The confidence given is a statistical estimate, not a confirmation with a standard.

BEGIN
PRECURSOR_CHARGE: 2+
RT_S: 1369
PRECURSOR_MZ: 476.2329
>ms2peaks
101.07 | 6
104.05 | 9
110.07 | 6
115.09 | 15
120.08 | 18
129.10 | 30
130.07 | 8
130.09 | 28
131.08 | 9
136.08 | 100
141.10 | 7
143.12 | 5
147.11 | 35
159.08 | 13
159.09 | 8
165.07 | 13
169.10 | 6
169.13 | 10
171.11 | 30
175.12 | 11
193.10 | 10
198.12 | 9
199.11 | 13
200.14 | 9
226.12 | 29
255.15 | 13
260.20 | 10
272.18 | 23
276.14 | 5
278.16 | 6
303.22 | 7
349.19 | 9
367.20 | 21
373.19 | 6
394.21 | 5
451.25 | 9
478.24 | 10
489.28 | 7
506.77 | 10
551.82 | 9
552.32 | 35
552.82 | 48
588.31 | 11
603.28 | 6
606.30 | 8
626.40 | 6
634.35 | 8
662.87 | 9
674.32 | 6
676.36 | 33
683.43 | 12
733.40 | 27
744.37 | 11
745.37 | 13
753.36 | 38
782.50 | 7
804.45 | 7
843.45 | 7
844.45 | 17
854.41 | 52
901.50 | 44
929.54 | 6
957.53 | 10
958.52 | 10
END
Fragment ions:
147.11 → y1
278.16 → y2
349.19 → y3
478.24 → y4
606.30 → y5
753.36 → y6
854.41 → y7
199.11 → b2
603.28 → b5
674.32 → b6
129.10 → y1-H2O
130.09 → y1-NH3
171.11 → a2
101.07 → imm. Q
104.05 → imm. M
120.08 → imm. F
Best candidate: PTFQEAMK, probability 90%
Formula: C42H66N10O13S
Backbone bonds with an ion: 7 of 7
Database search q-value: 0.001
Protein match: Lactate utilization protein B (DEACI_1100, A0A8S0XVQ3)
Protein's organism: Acididesulfobacillus acetoxydans
Observed mass: 950.451 Da
Residues the ladder does not order: none

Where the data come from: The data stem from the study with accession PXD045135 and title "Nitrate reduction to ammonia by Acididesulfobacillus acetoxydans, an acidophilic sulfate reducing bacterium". In terms of species, the sample is from Acididesulfobacillus acetoxydans. Digestion protease: trypsin. The instrument in this experiment was Orbitrap Exploris 480; ions were fragmented by HCD.